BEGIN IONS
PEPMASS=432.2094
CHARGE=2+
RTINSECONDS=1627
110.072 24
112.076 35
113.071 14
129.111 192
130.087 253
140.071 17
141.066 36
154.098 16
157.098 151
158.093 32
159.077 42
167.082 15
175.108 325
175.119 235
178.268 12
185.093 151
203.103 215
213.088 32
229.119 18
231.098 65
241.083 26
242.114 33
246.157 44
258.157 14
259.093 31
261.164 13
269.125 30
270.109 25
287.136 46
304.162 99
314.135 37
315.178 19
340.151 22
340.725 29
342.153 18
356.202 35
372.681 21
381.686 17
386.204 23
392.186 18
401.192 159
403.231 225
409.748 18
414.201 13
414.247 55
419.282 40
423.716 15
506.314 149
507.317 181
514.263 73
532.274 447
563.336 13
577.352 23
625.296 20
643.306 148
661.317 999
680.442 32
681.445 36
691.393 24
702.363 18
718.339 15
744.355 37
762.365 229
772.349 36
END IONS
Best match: TTEQ(deam)VER (near certain, 99%)
Mods: deamidation on Q4; Matched intensity: 64%; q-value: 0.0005; Protein: Elongation factor P (efp, Q2K302); Protein positions: 58-64; Protein's organism: Rhizobium etli; Observed mass: 862.404 Da; Order not fixed by the main ion series: none
Matched peaks: y1-NH3 (158.093), a2 (175.108), y1 (175.119), b2-H2O (185.093), b2 (203.103), internal-TE-H2O (213.088), internal-Q(deam)V (229.119), internal-TE (231.098), internal-EQ(deam)-H2O (241.083), internal-EQ(deam) (259.093), y2-NH3 (287.136), y2 (304.162), b3-H2O (314.135), y6-H2O(2+) (372.681), y6(2+) (381.686), y3-NH3 (386.204), y3 (403.231), y4-H2O (514.263), y4 (532.274), y5-H2O (643.306), y5 (661.317), y6-H2O (744.355), y6 (762.365)

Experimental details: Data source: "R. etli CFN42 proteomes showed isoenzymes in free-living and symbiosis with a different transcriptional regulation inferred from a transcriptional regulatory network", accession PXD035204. Taxonomy: Rhizobium etli CFN 42. Cells lysed in urea/CHAPS, reduced, alkylated with IAA, ethanol-precipitated, lysines chemically acetylated, trypsin-digested, SDC removed; nano-LC-MS/MS on Orbitrap, MaxQuant label-free identification. Experimental condition: strain: CFN42; material: free-living cells; setting: free-living culture; time: 6 h growth; medium: minimal medium with ammonium chloride and succinate. Digestion was done with trypsin. MS instrument: LTQ | fragmentation: HCD.